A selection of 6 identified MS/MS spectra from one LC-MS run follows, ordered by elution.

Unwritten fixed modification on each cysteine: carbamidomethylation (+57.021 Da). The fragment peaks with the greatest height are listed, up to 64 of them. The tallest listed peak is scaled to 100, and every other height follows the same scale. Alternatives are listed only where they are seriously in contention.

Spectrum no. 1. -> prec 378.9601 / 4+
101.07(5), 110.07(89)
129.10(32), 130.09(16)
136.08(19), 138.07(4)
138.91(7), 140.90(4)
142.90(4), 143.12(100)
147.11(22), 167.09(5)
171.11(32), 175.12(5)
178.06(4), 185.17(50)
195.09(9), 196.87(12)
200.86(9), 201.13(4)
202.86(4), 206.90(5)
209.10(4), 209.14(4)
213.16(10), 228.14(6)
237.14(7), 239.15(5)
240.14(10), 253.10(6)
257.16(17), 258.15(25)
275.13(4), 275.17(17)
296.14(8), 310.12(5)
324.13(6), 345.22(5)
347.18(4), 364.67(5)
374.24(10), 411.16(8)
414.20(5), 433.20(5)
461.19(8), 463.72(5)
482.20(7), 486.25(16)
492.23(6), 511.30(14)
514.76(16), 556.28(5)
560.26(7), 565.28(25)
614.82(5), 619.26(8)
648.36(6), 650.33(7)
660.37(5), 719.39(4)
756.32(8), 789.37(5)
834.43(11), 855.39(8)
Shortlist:
#1 IVAVTGHDAHHVQK picked at isotope +1	99%
Share of listed intensity explained: 78%
Backbone bonds with an ion: 12 of 13
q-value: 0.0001
Protein's organism: Candida albicans
Fragment annotation:
101.07(5) imm(Q), 110.07(89) imm(H)
129.10(32) y(1)-18, 130.09(16) y(1)-17
136.08(19) n/a, 138.07(4) n/a
138.91(7) n/a, 140.90(4) n/a
142.90(4) n/a, 143.12(100) int(VA-28)
147.11(22) y(1), 167.09(5) int(GH-28)
171.11(32) int(VA), 175.12(5) n/a
178.06(4) n/a, 185.17(50) a(2)
195.09(9) int(GH), 196.87(12) n/a
200.86(9) n/a, 201.13(4) int(VT)
202.86(4) n/a, 206.90(5) n/a
209.10(4) int(AH), 209.14(4) int(HV-28)
213.16(10) b(2), 228.14(6) int(VQ)
237.14(7) int(HV), 239.15(5) n/a
240.14(10) n/a, 253.10(6) int(HD)
257.16(17) y(2)-18, 258.15(25) y(2)-17
275.13(4) int(HH), 275.17(17) y(2)
296.14(8) int(TGH), 310.12(5) int(GHD)
324.13(6) int(HDA), 345.22(5) n/a
347.18(4) n/a, 364.67(5) n/a
374.24(10) y(3), 411.16(8) int(TGHD)
414.20(5) n/a, 433.20(5) n/a
461.19(8) int(HDAH), 463.72(5) n/a
482.20(7) n/a, 486.25(16) y(8)(2+)
492.23(6) n/a, 511.30(14) y(4)
514.76(16) y(9)(2+), 556.28(5) y(10)-18(2+)
560.26(7) n/a, 565.28(25) y(10)(2+)
614.82(5) y(11)(2+), 619.26(8) n/a
648.36(6) y(5), 650.33(7) y(12)(2+)
660.37(5) n/a, 719.39(4) y(6)
756.32(8) n/a, 789.37(5) n/a
834.43(11) y(7), 855.39(8) n/a

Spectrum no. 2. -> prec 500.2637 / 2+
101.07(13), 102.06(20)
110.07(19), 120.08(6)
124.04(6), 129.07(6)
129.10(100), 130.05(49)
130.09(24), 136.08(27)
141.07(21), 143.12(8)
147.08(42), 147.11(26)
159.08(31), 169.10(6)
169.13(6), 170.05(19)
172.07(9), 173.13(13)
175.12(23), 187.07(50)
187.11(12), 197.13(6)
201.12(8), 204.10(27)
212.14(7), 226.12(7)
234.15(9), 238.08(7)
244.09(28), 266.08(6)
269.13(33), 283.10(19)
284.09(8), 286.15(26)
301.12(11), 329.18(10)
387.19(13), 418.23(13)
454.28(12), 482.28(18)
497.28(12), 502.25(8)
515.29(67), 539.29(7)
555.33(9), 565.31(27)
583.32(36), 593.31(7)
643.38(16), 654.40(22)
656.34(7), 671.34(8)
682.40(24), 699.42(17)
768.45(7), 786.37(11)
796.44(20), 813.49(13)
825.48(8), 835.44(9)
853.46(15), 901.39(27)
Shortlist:
#1 ERPVTVNGQ	90%
Mass error: -1.7 ppm
Share of listed intensity explained: 41%
Backbone bonds with an ion: 6 of 8
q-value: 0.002
Protein's organism: Candida albicans
Fragment annotation:
101.07(13) imm(Q), 102.06(20) a(1)
110.07(19) n/a, 120.08(6) n/a
124.04(6) n/a, 129.07(6) y(1)-18
129.10(100) n/a, 130.05(49) y(1)-17
130.09(24) n/a, 136.08(27) n/a
141.07(21) n/a, 143.12(8) n/a
147.08(42) y(1), 147.11(26) n/a
159.08(31) n/a, 169.10(6) n/a
169.13(6) n/a, 170.05(19) n/a
172.07(9) n/a, 173.13(13) n/a
175.12(23) n/a, 187.07(50) y(2)-17
187.11(12) n/a, 197.13(6) n/a
201.12(8) n/a, 204.10(27) y(2)
212.14(7) n/a, 226.12(7) n/a
234.15(9) n/a, 238.08(7) n/a
244.09(28) n/a, 266.08(6) n/a
269.13(33) b(2)-17, 283.10(19) n/a
284.09(8) n/a, 286.15(26) b(2)
301.12(11) y(3)-17, 329.18(10) n/a
387.19(13) n/a, 418.23(13) b(8)-18(2+)
454.28(12) a(4), 482.28(18) b(4)
497.28(12) n/a, 502.25(8) n/a
515.29(67) n/a, 539.29(7) n/a
555.33(9) a(5), 565.31(27) b(5)-18
583.32(36) b(5), 593.31(7) n/a
643.38(16) n/a, 654.40(22) a(6)
656.34(7) n/a, 671.34(8) n/a
682.40(24) b(6), 699.42(17) n/a
768.45(7) n/a, 786.37(11) n/a
796.44(20) b(7), 813.49(13) n/a
825.48(8) n/a, 835.44(9) b(8)-18
853.46(15) b(8), 901.39(27) n/a

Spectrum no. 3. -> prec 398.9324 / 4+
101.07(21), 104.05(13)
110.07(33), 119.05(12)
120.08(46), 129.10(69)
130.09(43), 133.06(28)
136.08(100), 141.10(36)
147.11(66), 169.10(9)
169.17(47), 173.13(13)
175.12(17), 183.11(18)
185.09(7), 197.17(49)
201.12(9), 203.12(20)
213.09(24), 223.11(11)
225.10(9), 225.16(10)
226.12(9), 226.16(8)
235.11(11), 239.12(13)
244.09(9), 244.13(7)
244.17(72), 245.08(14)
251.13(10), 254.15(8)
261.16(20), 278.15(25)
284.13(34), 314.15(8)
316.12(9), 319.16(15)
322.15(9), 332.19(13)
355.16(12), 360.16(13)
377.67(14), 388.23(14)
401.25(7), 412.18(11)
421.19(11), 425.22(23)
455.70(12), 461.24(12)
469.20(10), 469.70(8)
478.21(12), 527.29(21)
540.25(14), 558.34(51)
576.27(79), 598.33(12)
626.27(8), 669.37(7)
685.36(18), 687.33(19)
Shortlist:
#1 YSHTHQSNPDFMK picked at isotope +1	99%
Share of listed intensity explained: 41%
Backbone bonds with an ion: 8 of 12
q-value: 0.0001
Protein's organism: Candida albicans
Fragment annotation:
101.07(21) imm(Q), 104.05(13) imm(M)
110.07(33) imm(H), 119.05(12) n/a
120.08(46) imm(F), 129.10(69) y(1)-18
130.09(43) y(1)-17, 133.06(28) n/a
136.08(100) imm(Y), 141.10(36) n/a
147.11(66) y(1), 169.10(9) n/a
169.17(47) n/a, 173.13(13) n/a
175.12(17) n/a, 183.11(18) n/a
185.09(7) n/a, 197.17(49) n/a
201.12(9) n/a, 203.12(20) n/a
213.09(24) n/a, 223.11(11) a(2)
225.10(9) n/a, 225.16(10) n/a
226.12(9) n/a, 226.16(8) n/a
235.11(11) n/a, 239.12(13) n/a
244.09(9) n/a, 244.13(7) n/a
244.17(72) n/a, 245.08(14) n/a
251.13(10) n/a, 254.15(8) n/a
261.16(20) n/a, 278.15(25) y(2)
284.13(34) n/a, 314.15(8) n/a
316.12(9) n/a, 319.16(15) y(5)(2+)
322.15(9) n/a, 332.19(13) n/a
355.16(12) n/a, 360.16(13) int(PDF)
377.67(14) b(6)(2+), 388.23(14) n/a
401.25(7) n/a, 412.18(11) b(7)-18(2+)
421.19(11) b(7)(2+), 425.22(23) y(3)
455.70(12) n/a, 461.24(12) n/a
469.20(10) b(8)-18(2+), 469.70(8) b(8)-17(2+)
478.21(12) b(8)(2+), 527.29(21) n/a
540.25(14) y(4), 558.34(51) n/a
576.27(79) n/a, 598.33(12) n/a
626.27(8) b(5), 669.37(7) n/a
685.36(18) n/a, 687.33(19) n/a

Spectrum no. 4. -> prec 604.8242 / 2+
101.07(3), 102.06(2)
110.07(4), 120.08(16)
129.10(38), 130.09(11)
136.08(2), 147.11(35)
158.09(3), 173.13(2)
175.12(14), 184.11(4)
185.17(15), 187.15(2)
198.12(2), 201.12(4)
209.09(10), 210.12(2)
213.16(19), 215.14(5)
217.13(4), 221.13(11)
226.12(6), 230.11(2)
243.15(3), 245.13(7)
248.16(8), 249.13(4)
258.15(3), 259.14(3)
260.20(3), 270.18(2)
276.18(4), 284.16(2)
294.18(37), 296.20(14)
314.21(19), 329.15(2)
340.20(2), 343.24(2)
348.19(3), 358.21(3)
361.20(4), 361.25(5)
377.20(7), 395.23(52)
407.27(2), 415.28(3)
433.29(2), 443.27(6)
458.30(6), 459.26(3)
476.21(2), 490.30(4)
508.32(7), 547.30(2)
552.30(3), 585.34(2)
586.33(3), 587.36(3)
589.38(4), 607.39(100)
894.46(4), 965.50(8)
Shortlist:
#1 NKAEQFITEK picked at isotope +1	99%
Share of listed intensity explained: 25%
Backbone bonds with an ion: 6 of 9
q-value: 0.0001
Protein's organism: Candida albicans
Fragment annotation:
101.07(3) imm(Q), 102.06(2) imm(E)
110.07(4) n/a, 120.08(16) imm(F)
129.10(38) y(1)-18, 130.09(11) y(1)-17
136.08(2) n/a, 147.11(35) y(1)
158.09(3) n/a, 173.13(2) n/a
175.12(14) n/a, 184.11(4) n/a
185.17(15) n/a, 187.15(2) n/a
198.12(2) n/a, 201.12(4) n/a
209.09(10) n/a, 210.12(2) n/a
213.16(19) n/a, 215.14(5) n/a
217.13(4) n/a, 221.13(11) n/a
226.12(6) b(2)-17, 230.11(2) n/a
243.15(3) b(2), 245.13(7) n/a
248.16(8) n/a, 249.13(4) n/a
258.15(3) y(2)-18, 259.14(3) n/a
260.20(3) n/a, 270.18(2) n/a
276.18(4) n/a, 284.16(2) n/a
294.18(37) n/a, 296.20(14) n/a
314.21(19) n/a, 329.15(2) n/a
340.20(2) n/a, 343.24(2) n/a
348.19(3) n/a, 358.21(3) n/a
361.20(4) n/a, 361.25(5) n/a
377.20(7) y(3), 395.23(52) n/a
407.27(2) n/a, 415.28(3) n/a
433.29(2) n/a, 443.27(6) n/a
458.30(6) n/a, 459.26(3) n/a
476.21(2) n/a, 490.30(4) y(4)
508.32(7) n/a, 547.30(2) y(9)(2+)
552.30(3) n/a, 585.34(2) n/a
586.33(3) n/a, 587.36(3) n/a
589.38(4) n/a, 607.39(100) n/a
894.46(4) y(7), 965.50(8) y(8)

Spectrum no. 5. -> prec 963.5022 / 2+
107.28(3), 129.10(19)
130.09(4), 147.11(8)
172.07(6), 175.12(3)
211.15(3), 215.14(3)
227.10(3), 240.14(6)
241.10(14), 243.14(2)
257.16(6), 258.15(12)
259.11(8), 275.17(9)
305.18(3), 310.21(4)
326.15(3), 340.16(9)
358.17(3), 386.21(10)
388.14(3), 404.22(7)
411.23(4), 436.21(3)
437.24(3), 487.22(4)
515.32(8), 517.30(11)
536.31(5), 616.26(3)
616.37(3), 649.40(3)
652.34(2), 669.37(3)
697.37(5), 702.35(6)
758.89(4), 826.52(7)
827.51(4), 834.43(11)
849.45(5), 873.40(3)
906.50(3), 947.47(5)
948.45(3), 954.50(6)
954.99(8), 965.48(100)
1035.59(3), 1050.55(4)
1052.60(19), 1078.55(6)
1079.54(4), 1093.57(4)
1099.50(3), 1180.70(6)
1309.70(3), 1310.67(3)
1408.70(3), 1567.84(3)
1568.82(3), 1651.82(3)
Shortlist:
#1 NGSVEEEKPEPLVIEQK picked at isotope +1	99%
Share of listed intensity explained: 49%
Backbone bonds with an ion: 13 of 16
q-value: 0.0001
Protein's organism: Candida albicans
Fragment annotation:
107.28(3) n/a, 129.10(19) y(1)-18
130.09(4) y(1)-17, 147.11(8) y(1)
172.07(6) b(2), 175.12(3) n/a
211.15(3) n/a, 215.14(3) n/a
227.10(3) n/a, 240.14(6) n/a
241.10(14) b(3)-18, 243.14(2) n/a
257.16(6) y(2)-18, 258.15(12) y(2)-17
259.11(8) b(3), 275.17(9) y(2)
305.18(3) n/a, 310.21(4) int(PLV)
326.15(3) n/a, 340.16(9) b(4)-18
358.17(3) b(4), 386.21(10) y(3)-18
388.14(3) int(EEE), 404.22(7) y(3)
411.23(4) n/a, 436.21(3) n/a
437.24(3) int(PEPL), 487.22(4) b(5)
515.32(8) n/a, 517.30(11) y(4)
536.31(5) int(PEPLV), 616.26(3) b(6)
616.37(3) y(5), 649.40(3) int(PEPLVI)
652.34(2) n/a, 669.37(3) n/a
697.37(5) n/a, 702.35(6) n/a
758.89(4) n/a, 826.52(7) y(7)
827.51(4) n/a, 834.43(11) n/a
849.45(5) n/a, 873.40(3) b(8)
906.50(3) n/a, 947.47(5) n/a
948.45(3) n/a, 954.50(6) p-17(2+)
954.99(8) p-17(2+) 13C, 965.48(100) n/a
1035.59(3) y(9)-17, 1050.55(4) n/a
1052.60(19) y(9), 1078.55(6) n/a
1079.54(4) n/a, 1093.57(4) n/a
1099.50(3) b(10), 1180.70(6) y(10)
1309.70(3) n/a, 1310.67(3) n/a
1408.70(3) b(13), 1567.84(3) y(13)
1568.82(3) n/a, 1651.82(3) n/a

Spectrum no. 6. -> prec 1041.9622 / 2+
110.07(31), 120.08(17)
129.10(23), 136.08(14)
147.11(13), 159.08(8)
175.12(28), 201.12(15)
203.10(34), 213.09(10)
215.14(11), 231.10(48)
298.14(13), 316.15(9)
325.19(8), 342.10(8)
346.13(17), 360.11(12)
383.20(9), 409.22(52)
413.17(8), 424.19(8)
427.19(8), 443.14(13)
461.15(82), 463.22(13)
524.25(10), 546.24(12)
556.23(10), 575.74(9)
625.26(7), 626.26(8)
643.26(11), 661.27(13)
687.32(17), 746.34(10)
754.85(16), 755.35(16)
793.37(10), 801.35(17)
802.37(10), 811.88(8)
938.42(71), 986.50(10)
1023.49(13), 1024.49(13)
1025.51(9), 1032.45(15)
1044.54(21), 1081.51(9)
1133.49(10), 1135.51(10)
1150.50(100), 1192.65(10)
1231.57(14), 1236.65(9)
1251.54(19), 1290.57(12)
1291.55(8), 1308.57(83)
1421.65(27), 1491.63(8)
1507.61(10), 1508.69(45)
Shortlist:
#1 TEDDISLGTPDHNYDFSR picked at isotope +1	99%
Share of listed intensity explained: 74%
Backbone bonds with an ion: 14 of 17
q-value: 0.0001
Protein's organism: Candida albicans
Fragment annotation:
110.07(31) imm(H), 120.08(17) imm(F)
129.10(23) n/a, 136.08(14) imm(Y)
147.11(13) n/a, 159.08(8) int(GT)
175.12(28) y(1), 201.12(15) int(IS)
203.10(34) a(2), 213.09(10) b(2)-18
215.14(11) n/a, 231.10(48) b(2)
298.14(13) int(DIS-18), 316.15(9) int(DIS)
325.19(8) n/a, 342.10(8) int(EDD-18)
346.13(17) b(3), 360.11(12) int(EDD)
383.20(9) n/a, 409.22(52) y(3)
413.17(8) n/a, 424.19(8) n/a
427.19(8) n/a, 443.14(13) b(4)-18
461.15(82) b(4), 463.22(13) n/a
524.25(10) y(4), 546.24(12) n/a
556.23(10) b(5)-18, 575.74(9) n/a
625.26(7) n/a, 626.26(8) n/a
643.26(11) b(6)-18, 661.27(13) b(6)
687.32(17) y(5), 746.34(10) y(13)-17(2+)
754.85(16) y(13)(2+), 755.35(16) y(13)(2+) 13C
793.37(10) n/a, 801.35(17) y(6)
802.37(10) n/a, 811.88(8) n/a
938.42(71) y(7), 986.50(10) n/a
1023.49(13) n/a, 1024.49(13) n/a
1025.51(9) n/a, 1032.45(15) p-18(2+)
1044.54(21) n/a, 1081.51(9) n/a
1133.49(10) n/a, 1135.51(10) n/a
1150.50(100) y(9), 1192.65(10) n/a
1231.57(14) n/a, 1236.65(9) n/a
1251.54(19) y(10), 1290.57(12) y(11)-18
1291.55(8) y(11)-17, 1308.57(83) y(11)
1421.65(27) y(12), 1491.63(8) n/a
1507.61(10) n/a, 1508.69(45) y(13)

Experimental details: The specimen is from Candida albicans. For digestion, trypsin was used. Acquired on LTQ Orbitrap Elite with HCD.